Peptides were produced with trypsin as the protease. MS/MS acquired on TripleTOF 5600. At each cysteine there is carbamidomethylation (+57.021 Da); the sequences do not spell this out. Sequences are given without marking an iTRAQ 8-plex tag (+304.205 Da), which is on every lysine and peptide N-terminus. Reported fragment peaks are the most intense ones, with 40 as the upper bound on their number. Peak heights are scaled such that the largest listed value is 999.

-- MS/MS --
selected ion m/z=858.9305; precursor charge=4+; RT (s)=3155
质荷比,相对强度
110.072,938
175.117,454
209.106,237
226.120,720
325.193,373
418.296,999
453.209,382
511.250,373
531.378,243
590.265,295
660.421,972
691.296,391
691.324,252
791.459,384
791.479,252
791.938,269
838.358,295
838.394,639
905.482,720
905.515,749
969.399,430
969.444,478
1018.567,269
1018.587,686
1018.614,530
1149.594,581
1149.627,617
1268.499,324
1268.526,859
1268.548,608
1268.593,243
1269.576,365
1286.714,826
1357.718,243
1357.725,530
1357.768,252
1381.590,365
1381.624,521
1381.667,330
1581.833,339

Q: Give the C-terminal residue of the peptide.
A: That is arginine (R).

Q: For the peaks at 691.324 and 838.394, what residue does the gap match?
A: Observed difference: 147.070. Matching residue: phenylalanine (F). Residue mass: 147.068.

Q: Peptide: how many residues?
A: 27 residues long.

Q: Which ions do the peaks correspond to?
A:
  175.117 y1 +R
  453.209 y3 +YD
  590.265 y4 +H
  691.324 y5 +T
  838.394 y6 +F
  969.444 y7 +M
  1268.548 y10 +GNQ
  1381.624 y11 +L
  418.296 b1 +L
  531.378 b2 +L
  660.421 b3 +E
  791.459 b4 +M
  905.515 b5 +N
  1018.587 b6 +L
  1149.627 b7 +M
  1286.714 b8 +H
  1357.725 b9 +A
  791.938 b11++ +PQ
  226.120 internal PQ
  511.250 internal PQVAD
  110.072 Imm-H

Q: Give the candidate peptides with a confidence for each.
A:
1. LLEMNLMHAPQVADAILGNQMFTHYDR (0.99)

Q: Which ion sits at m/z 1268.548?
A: The signal at m/z 1268.548 is annotated y10: the last 10 residues (GNQMFTHYDR), charge 1+.